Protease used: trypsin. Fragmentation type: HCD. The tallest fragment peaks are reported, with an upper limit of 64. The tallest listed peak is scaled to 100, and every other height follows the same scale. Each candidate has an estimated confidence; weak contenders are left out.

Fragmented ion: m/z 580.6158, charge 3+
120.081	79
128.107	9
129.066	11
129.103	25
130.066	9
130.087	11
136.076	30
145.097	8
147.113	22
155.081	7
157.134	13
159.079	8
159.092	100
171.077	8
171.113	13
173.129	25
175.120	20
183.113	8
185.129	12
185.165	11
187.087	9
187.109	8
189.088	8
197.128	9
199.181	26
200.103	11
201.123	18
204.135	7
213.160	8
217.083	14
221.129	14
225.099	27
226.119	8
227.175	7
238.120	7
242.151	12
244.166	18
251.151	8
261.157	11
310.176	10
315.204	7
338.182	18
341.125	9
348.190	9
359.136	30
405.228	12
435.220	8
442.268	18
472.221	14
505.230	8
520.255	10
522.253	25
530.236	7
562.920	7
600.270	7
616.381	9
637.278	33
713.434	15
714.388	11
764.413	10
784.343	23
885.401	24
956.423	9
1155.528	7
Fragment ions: 147.113 = y1 +K | 261.157 = y2 +N | 348.190 = y3 +S | 435.220 = y4 +S | 522.253 = y5 +S | 637.278 = y6 +D | 784.343 = y7 +F | 885.401 = y8 +T | 956.423 = y9 +A | 1155.528 = y12 +GAA | 359.136 = b3 +DGW | 472.221 = b4 +L | 129.103 = y1-H2O | 130.087 = y1-NH3 | 505.230 = y5-NH3 | 341.125 = b3-H2O | 129.066 = internal GA | 171.113 = internal IG | 199.181 = internal LI-CO | 200.103 = internal GAA | 227.175 = internal LI | 242.151 = internal IGA | 120.081 = F immonium | 159.092 = W immonium
Putative peptide: DGWLIGAAATFDSSSNK
Conf.: almost certain, 99%
Modifications: none; Monoisotopic mass: 1738.8162 Da; Cleavages seen: 12 of 16; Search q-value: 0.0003; Neutral mass: 1738.826 Da; Stretches of unproven order: D1-W3, G6-A8